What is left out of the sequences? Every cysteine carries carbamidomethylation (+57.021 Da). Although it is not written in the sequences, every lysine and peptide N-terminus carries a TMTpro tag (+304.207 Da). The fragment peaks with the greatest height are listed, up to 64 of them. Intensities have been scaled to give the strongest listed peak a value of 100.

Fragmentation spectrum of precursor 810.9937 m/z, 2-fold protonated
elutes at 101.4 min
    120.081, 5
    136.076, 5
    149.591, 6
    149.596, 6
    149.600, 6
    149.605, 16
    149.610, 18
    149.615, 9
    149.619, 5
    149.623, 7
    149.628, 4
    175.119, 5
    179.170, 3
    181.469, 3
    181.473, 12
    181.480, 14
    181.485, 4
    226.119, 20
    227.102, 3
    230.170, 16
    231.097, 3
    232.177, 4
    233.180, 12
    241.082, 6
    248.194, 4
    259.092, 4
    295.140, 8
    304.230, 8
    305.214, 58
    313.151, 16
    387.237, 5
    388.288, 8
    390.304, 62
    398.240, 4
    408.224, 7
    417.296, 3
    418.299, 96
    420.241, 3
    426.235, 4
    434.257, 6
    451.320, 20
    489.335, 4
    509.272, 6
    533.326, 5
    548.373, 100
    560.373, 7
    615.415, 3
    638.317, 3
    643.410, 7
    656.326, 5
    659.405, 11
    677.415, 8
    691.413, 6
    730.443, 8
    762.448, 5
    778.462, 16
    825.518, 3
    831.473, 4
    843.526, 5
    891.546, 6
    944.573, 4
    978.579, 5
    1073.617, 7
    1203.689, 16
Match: LPQSITEPK [near certain]
Modified residues: only the fixed ones | Formula: C61[13C]14H127N13[15N]4O21 | Mass error: -0.9 ppm | Matched intensity: 66% | Bond coverage: 7 of 8 | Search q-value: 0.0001 | Taxon: Mus musculus | Precursor neutral mass: 1619.973 Da | Order not fixed by the main ion series: P2-Q3
Assigned peaks: int. PQ = 226.119; int. EP = 227.102; int. TE = 231.097; int. PQS-H2O = 295.140; intact tag = 305.214; int. PQS = 313.151; a1 = 390.304; b1 = 418.299; int. PQSI = 426.235; y1 = 451.320; y2 = 548.373; a3 = 615.415; b3 = 643.410; int. PQSITE = 656.326; y3-H2O = 659.405; y3 = 677.415; b4 = 730.443; y4 = 778.462; b5-H2O = 825.518; b5 = 843.526; y5 = 891.546; b6 = 944.573; y6 = 978.579; b7 = 1073.617; y8 = 1203.689

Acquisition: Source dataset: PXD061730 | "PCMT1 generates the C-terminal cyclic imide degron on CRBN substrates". The study covers Homo sapiens and Mus musculus. The study tests whether the enzyme PCMT1 forms the C-terminal cyclic imide degron recognised by cereblon (CRBN), and how PCMT1 and CRBN regulate substrates such as GLUL and PPA1. The deposited runs are high-pH fractions of one TMT-multiplexed proteome of hippocampus from wild-type and Crbn knockout mice, with 4 mice per genotype. Urea lysis, reduction and alkylation, methanol-chloroform precipitation, Lys-C/trypsin digestion, TMTpro 16-plex labelling, high-pH reverse-phase fractionation into 20 pooled fractions, LC-MS/MS on an Orbitrap Eclipse. Sample details: run type: fraction series; material: hippocampus; tmt channels: wild type and Crbn knockout mice (4 each); fraction: 14. Proteins were cut into peptides with trypsin. The instrument was Orbitrap Eclipse, and the fragmentation method was HCD.